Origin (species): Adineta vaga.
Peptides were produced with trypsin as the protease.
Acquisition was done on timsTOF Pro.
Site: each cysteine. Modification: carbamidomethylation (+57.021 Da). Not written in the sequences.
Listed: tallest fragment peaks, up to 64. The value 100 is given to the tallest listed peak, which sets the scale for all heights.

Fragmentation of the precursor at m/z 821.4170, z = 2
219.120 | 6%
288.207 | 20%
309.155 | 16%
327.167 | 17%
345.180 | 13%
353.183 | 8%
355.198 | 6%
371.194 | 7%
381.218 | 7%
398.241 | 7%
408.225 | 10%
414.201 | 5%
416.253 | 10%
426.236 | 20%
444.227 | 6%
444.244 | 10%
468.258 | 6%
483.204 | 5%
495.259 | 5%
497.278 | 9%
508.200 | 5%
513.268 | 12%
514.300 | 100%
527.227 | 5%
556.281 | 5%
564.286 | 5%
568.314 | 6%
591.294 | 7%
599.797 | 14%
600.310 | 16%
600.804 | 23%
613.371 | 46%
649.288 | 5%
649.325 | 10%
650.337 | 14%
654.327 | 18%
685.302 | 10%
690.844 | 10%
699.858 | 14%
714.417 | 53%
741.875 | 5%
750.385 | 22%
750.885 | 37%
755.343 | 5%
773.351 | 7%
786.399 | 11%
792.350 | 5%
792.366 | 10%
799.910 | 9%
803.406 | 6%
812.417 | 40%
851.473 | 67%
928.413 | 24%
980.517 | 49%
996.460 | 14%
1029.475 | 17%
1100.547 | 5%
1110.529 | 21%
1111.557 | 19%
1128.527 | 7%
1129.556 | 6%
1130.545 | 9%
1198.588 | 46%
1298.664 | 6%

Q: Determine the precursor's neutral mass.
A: From (m/z − 1.00728) × 2 we get 1640.819 Da.

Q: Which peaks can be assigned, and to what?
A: y2 288.207, y4 514.300, y5 613.371, y6 714.417, y7 851.473, y7^2+ 426.236, y8 980.517, y9 1111.557, y9^2+ 556.281, y10 1198.588, y10^2+ 599.797, y11^2+ 649.325, y12^2+ 699.858, y13^2+ 750.385, b4 345.180, b5 444.244, b9 928.413, b10 1029.475, b11 1128.527, y4-NH3 497.278, y10-NH3^2+ 591.294, y12-H2O^2+ 690.844, y13-NH3^2+ 741.875, b4-H2O 327.167, b6-H2O 513.268, b8-H2O 773.351, b11-H2O 1110.529, a5 416.253, a11 1100.547, prec-H2O^2+ 812.417, y13^2+ isotope 750.885

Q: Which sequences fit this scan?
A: AATTVSMEHTVPELR, probability 99%

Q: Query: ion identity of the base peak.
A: Identity of m/z 514.300: y4 - the last 4 residues (PELR), charge 1+.

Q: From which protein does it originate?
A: Protein-serine/threonine phosphatase (EDS130_LOCUS5323, A0A813TCS7, Adineta ricciae), residues 1438 to 1452; the same sequence is also encoded elsewhere (other genes: 2).

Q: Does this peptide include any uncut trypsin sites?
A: None.